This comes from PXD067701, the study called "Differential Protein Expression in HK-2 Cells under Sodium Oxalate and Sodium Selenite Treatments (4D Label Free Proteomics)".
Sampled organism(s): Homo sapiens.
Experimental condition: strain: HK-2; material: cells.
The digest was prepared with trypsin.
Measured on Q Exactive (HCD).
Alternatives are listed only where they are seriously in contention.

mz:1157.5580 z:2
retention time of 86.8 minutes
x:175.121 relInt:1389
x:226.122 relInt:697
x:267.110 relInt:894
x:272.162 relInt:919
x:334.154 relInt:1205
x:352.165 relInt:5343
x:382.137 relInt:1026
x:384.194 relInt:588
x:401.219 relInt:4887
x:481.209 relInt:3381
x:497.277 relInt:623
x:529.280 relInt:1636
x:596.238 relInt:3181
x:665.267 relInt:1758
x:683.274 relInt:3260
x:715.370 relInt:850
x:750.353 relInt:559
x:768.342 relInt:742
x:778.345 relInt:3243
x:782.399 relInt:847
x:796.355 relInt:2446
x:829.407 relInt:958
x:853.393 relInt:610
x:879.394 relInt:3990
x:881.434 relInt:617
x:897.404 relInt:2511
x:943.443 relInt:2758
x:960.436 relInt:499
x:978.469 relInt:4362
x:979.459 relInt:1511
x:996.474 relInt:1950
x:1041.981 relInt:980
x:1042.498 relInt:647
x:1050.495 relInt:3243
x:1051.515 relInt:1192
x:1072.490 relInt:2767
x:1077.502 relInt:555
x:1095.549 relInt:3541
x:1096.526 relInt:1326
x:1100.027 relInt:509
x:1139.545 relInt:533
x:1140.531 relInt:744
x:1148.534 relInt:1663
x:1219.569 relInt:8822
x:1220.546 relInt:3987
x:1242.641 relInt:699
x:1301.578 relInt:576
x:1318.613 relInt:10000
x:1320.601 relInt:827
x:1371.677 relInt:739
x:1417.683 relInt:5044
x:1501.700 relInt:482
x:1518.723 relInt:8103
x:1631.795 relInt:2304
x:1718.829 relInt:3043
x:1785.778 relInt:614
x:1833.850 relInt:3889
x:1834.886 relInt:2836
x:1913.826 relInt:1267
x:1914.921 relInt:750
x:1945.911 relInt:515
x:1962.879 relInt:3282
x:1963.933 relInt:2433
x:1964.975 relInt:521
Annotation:
  175.12 y1+ +R
  401.22 y3+ +PE
  529.28 y4+ +Q
  715.37 y5+ +W
  829.41 y6+ +N
  943.44 y7+ +N
  1072.49 y8+ +E
  1219.57 y9+ +F
  1318.61 y10+ +V
  1417.68 y11+ +V
  1518.72 y12+ +T
  1631.80 y13+ +L
  1718.83 y14+ +S
  1833.85 y15+ +D
  1050.50 y17++ +HE
  1100.03 y18++ +V
  352.17 b3+ +DVH
  481.21 b4+ +E
  596.24 b5+ +D
  683.27 b6+ +S
  796.36 b7+ +L
  897.40 b8+ +T
  996.47 b9+ +V
  1095.55 b10+ +V
  1371.68 b12+ +FE
  1785.78 b15+ +NNW
  384.19 y3-NH3+
  1301.58 y10-NH3+
  1501.70 y12-NH3+
  1945.91 y16-NH3+
  1041.98 y17-NH3++
  334.15 b3-H2O+
  665.27 b6-H2O+
  778.35 b7-H2O+
  879.39 b8-H2O+
  978.47 b9-H2O+
  1077.50 b10-H2O+
  1148.53 p-H2O++
  226.12 internal QP
  267.11 internal HE
  382.14 internal HED
Potential peptides:
- DVHEDSLTVVFENNWQPER (almost certain)
Formula: C101H148N28O35
Theoretical neutral mass: 2313.0662 Da
Precursor mass error: +15.2 ppm
Matched intensity: 80%
Cleavages seen: 17 of 18
Organism: Homo sapiens